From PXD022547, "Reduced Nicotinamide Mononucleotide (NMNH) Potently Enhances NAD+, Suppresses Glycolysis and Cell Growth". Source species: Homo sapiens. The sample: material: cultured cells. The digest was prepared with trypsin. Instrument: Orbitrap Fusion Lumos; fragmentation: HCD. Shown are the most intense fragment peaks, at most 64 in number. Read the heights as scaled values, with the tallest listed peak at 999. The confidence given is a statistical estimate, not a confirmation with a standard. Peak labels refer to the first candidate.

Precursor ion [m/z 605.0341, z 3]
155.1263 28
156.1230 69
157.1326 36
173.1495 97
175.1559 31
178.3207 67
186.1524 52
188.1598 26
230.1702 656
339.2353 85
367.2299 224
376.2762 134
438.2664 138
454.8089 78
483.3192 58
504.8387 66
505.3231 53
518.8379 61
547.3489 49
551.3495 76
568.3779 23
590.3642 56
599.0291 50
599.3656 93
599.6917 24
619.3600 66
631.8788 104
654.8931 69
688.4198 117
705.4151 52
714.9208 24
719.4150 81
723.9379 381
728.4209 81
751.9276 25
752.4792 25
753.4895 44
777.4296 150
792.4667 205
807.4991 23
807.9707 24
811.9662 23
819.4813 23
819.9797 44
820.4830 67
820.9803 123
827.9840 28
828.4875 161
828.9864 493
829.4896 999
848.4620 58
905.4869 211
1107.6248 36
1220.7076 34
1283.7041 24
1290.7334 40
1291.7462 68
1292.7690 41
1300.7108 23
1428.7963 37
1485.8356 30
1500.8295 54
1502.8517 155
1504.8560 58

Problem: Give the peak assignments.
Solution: 230.1702 tag ion, 339.2353 a1, 367.2299 b1, 376.2762 y1, 438.2664 b2, 454.8089 b4^2+, 483.3192 b5^2+, 505.3231 y2, 518.8379 b6^2+, 547.3489 b7^2+, 551.3495 b3, 599.0291 precursor-18^3+, 599.3656 precursor-17^3+, 619.3600 y3, 631.8788 y8^2+, 654.8931 b9^2+, 688.4198 y9^2+, 719.4150 b10^2+, 723.9379 y10^2+, 777.4296 y5, 848.4620 y6, 905.4869 y7, 1291.7462 b9-17

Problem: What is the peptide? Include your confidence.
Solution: (tmt)-HALK(tmt)GAGTNEK(tmt)
Conf.: confident
Alternative assignments: none close

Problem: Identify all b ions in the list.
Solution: b1, b2, b3, b4, b5, b6, b7, b9 and b10.

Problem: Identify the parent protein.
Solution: Annexin A5 (ANXA5, P08758), residues 98 to 108.

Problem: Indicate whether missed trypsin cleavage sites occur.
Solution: Total missed: 1 (after K4).